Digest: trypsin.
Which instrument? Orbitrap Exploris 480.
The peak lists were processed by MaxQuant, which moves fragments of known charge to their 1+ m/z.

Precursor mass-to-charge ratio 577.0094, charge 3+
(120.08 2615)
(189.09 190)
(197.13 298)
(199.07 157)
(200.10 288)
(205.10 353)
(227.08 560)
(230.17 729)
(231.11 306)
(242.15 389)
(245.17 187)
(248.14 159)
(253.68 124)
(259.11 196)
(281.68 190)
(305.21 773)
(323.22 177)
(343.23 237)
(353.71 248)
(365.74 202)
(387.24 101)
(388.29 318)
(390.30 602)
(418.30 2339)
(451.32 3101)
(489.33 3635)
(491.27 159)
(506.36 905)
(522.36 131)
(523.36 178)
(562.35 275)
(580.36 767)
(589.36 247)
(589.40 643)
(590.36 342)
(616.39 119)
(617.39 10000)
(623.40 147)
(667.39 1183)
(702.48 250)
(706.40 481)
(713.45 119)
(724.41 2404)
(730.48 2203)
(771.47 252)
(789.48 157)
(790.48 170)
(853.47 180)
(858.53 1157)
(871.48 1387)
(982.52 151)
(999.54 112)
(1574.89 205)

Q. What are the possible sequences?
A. (+304.21)-IAQIQFGSEK(+304.21)
Confidence: 99%

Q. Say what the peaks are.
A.
- b3, 617.39
- b2, 489.33
- y1, 451.32
- F immonium, 120.08
- y4, 724.41
- b1, 418.30
- b4, 730.48
- y5, 871.48
- y3, 667.39
- b5, 858.53
- cleaved tag, 305.21
- y2, 580.36
- a3, 589.40
- a1, 390.30
- y4-H2O, 706.40
- QI internal, 242.15
- FG internal, 205.10
- AQ internal, 200.10
- y2-H2O, 562.35
- a4, 702.48
- y4-H2O^2, 353.71
- y2-H2O^2, 281.68
- y5-H2O, 853.47
- y6-H2O^2, 491.27
- y6-NH3, 982.52
- b4-NH3, 713.45
- y6, 999.54

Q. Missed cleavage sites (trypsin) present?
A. Missed sites: 0.